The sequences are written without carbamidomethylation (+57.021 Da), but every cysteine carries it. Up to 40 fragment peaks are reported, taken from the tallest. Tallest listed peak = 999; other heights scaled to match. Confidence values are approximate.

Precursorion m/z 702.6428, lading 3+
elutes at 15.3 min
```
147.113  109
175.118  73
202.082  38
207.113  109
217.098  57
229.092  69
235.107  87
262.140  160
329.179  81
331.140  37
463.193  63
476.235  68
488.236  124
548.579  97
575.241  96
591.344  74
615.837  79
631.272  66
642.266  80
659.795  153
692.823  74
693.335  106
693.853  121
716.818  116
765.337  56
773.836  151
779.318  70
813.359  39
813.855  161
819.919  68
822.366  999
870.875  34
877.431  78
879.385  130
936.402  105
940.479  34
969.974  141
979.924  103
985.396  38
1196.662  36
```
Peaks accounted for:
mz,ion
147.113,y1
202.082,SN internal
207.113,a2
217.098,b2-H2O
229.092,NN internal
235.107,b2
262.140,y2
331.140,b3-H2O
463.193,b4
488.236,y4
659.795,y13²⁺
716.818,y14²⁺
773.836,y15²⁺
813.359,y16-H2O²⁺
813.855,y16-NH3²⁺
822.366,y16²⁺
870.875,y17-NH3²⁺
879.385,y17²⁺
936.402,y18²⁺
979.924,y19²⁺
ID: FSNNPNNGGEGDRGTTPEDK [0.99]
Modified residues: none
Chemical formula: C84H128N28O36
Error: +0.9 ppm
Bonds covered: 10 of 19
Measured neutral mass: 2104.907 Da
Stretches of unproven order: G8-T16, P17-E18

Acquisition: The sample was digested using trypsin.